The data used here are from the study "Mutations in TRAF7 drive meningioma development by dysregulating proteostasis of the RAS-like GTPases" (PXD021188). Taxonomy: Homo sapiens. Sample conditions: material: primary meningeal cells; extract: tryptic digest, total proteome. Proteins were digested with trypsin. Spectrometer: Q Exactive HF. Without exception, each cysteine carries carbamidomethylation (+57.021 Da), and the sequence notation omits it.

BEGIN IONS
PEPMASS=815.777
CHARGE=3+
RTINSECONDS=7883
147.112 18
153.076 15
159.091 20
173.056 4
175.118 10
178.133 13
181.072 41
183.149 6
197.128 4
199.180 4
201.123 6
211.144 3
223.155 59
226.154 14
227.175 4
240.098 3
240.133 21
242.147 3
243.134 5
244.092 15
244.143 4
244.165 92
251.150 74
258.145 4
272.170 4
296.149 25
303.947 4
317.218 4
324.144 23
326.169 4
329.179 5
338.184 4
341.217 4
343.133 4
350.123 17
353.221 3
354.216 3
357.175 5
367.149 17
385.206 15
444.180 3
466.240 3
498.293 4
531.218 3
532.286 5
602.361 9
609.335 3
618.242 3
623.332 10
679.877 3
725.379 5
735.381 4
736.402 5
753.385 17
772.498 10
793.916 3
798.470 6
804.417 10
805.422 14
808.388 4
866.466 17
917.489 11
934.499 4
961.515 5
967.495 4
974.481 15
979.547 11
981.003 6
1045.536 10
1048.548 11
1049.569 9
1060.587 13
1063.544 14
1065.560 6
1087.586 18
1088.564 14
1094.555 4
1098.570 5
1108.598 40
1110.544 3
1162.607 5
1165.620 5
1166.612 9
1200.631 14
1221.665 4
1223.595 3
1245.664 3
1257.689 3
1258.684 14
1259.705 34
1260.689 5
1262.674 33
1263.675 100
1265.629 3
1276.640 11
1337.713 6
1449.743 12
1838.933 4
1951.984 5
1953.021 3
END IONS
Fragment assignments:
  147.11 y1
  244.17 y2
  974.48 y8
  1087.59 y9
  1337.71 y11
  251.15 b2
  338.18 b3
  466.24 b4
  753.39 b7
  866.47 b8
  979.55 b9
  1108.60 b10
  1245.66 b11
  623.33 b11^2+
  679.88 b12^2+
  981.00 b17^2+
  226.15 y2-18
  1449.74 y12-17
  725.38 y12-17^2+
  735.38 b7-18
  223.16 a2
  329.18 internal LSQ
  531.22 internal SWEQ
  159.09 immonium W
Putative peptide: HLSQSSLLLEHLLSSWEQIPK
Conf.: 0.99
Could also be: none found
PTMs: none; Calculated mass: 2444.3064 Da; Share of listed intensity explained: 38%; Backbone bonds with an ion: 13 of 20; Taxon: Homo sapiens